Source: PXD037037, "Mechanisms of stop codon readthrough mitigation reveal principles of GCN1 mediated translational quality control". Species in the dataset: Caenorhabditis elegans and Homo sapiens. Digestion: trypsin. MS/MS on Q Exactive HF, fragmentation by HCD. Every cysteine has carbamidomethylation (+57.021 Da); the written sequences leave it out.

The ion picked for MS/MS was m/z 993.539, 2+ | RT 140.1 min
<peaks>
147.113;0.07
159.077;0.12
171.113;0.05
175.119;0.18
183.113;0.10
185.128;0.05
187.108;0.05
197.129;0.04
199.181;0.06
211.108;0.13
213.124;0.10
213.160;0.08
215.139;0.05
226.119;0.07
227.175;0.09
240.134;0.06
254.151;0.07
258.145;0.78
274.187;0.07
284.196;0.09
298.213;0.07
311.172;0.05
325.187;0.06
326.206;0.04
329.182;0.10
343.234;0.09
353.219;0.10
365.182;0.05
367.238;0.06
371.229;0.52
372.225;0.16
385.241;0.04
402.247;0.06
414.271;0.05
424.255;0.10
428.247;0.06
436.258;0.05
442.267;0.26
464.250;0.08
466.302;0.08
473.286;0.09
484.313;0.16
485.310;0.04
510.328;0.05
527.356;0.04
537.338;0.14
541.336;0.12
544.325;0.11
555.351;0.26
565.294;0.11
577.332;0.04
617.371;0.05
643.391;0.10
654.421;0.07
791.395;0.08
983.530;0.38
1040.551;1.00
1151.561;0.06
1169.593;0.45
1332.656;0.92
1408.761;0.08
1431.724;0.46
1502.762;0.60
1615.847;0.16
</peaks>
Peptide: SAVLIAVYEGPNEVAAQVR
Estimated probability: 0.99
PTMs: none | Formula: C88H144N24O28 | Bond coverage: 15 of 18 | Species: Caenorhabditis elegans | Stretches of unproven order: S1-A2, P11-E13
Ions assigned:
  159.077 b2
  171.113 int AV
  175.119 y1
  185.128 int IA
  199.181 int LI-CO
  213.160 int VL
  227.175 int LI
  240.134 b3-H2O
  258.145 b3
  274.187 y2
  284.196 int AVL
  298.213 int LIA
  343.234 a4
  353.219 b4-H2O
  371.229 b4
  402.247 y3
  466.302 b5-H2O
  473.286 y4
  484.313 b5
  527.356 a6
  537.338 b6-H2O
  544.325 y5
  555.351 b6
  643.391 y6
  654.421 b7
  983.530 y9
  1040.551 y10
  1169.593 y11
  1332.656 y12
  1431.724 y13
  1502.762 y14
  1615.847 y15